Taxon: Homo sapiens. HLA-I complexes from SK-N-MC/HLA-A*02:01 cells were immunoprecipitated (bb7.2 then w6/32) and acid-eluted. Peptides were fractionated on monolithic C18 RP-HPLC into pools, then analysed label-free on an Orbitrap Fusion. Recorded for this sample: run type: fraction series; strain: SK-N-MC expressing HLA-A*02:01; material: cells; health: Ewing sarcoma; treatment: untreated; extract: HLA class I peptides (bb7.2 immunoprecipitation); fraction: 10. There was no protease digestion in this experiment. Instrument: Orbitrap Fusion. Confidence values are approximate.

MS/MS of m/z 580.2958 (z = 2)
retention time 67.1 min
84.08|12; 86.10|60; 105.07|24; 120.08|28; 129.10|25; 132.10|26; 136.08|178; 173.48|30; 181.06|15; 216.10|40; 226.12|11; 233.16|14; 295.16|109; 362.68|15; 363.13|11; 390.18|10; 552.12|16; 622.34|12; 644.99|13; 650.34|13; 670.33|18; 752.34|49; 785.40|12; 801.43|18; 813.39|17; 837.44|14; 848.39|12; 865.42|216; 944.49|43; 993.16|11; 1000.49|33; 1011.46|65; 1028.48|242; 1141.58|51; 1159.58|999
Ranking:
1. SQM[Oxidation]NKFLYL 99%
Elemental formula: C53H82N12O15S | Monoisotopic mass: 1158.5743 Da | From protein: Autophagy-related protein 2 homolog B (ATG2B, Q96BY7) | Protein positions: 1657-1665 | Measured neutral mass: 1158.577 Da
Ion assignments: 132.10 is y_1; 295.16 is y_2; 944.49 is y_7; 216.10 is b_2; 363.13 is b_3; 752.34 is b_6; 865.42 is b_7; 1028.48 is b_8; 801.43 is b_7-CH4SO; 848.39 is b_7-NH3; 1011.46 is b_8-NH3; 1000.49 is a_8; 1159.58 is precursor; 390.18 is internal M[Oxidation]NK; 84.08 is immonium K-NH3; 86.10 is immonium L/I; 120.08 is immonium F; 136.08 is immonium Y